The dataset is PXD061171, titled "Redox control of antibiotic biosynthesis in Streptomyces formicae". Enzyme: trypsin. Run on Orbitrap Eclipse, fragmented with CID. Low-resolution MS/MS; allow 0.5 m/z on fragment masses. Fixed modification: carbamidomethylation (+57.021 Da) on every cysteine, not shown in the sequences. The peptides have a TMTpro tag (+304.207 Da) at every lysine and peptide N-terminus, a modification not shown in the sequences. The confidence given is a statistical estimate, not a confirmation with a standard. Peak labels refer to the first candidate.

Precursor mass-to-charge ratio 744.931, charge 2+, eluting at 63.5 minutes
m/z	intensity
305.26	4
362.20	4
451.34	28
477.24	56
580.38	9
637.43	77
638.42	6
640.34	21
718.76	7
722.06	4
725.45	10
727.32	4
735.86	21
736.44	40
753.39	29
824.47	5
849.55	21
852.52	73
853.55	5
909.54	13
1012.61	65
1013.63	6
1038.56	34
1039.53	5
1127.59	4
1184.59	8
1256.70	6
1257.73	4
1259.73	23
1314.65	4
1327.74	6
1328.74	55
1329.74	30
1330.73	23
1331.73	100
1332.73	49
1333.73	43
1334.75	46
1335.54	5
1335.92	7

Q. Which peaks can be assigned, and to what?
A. 362.20 b1, 451.34 y1, 477.24 b2, 580.38 y2, 637.43 y3, 638.42 y3 iso1, 640.34 b3, 725.45 a4, 735.86 precursor-H2O++, 736.44 y4, 753.39 b4, 824.47 a5, 849.55 y5, 852.52 b5, 853.55 b5 iso1, 909.54 b6, 1012.61 y6, 1013.63 y6 iso1, 1038.56 b7, 1039.53 b7 iso1, 1127.59 y7

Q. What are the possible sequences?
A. GDYLVGEK
Match confidence: 99%

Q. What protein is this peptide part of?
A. Neutral metalloproteinase (KY5_5586c, A0A291QGJ2), residues 412 to 419 (not unique: other genes encoding it, 1).

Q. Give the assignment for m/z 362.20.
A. m/z 362.20, ion b1, the first residue (G), charge 1+.

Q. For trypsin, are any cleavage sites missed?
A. It has none.